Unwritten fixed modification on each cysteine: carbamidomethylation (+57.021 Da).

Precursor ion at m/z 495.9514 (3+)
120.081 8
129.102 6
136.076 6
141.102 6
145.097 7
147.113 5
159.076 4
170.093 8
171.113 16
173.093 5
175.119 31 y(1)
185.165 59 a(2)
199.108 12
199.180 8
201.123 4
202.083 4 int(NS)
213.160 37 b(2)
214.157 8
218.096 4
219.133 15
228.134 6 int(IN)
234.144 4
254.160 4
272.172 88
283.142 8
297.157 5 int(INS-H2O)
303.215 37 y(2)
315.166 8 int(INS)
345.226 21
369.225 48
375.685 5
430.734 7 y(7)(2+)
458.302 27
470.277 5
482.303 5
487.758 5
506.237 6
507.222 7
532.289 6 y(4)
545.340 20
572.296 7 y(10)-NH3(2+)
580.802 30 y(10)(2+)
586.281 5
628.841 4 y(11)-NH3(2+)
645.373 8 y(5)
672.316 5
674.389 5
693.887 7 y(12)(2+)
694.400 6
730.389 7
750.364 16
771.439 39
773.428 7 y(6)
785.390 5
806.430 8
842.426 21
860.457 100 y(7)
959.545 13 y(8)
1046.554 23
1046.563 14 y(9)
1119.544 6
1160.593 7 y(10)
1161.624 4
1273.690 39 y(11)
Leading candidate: VLINSVSQLNDKR, firm, 99%
Modified residues: none; Monoisotopic mass: 1484.8311 Da; Error: +0.9 ppm; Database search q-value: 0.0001; Protein: Protein split ends isoform X1 (LOC113492996, A0A7E5VE49); Location: 2813-2825; Observed mass: 1484.832 Da; Residues the ladder does not order: N10-D11

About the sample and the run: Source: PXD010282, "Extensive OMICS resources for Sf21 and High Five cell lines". Species listed for the study: Spodoptera frugiperda and Trichoplusia ni. The sample: strain: High Five; material: cells; extract: tryptic peptides, high pH reversed-phase prefractionated; method: MaxQuant Andromeda peak list, HCD FTMS. Protease: trypsin. Note that fragments of known charge are reported as if singly charged.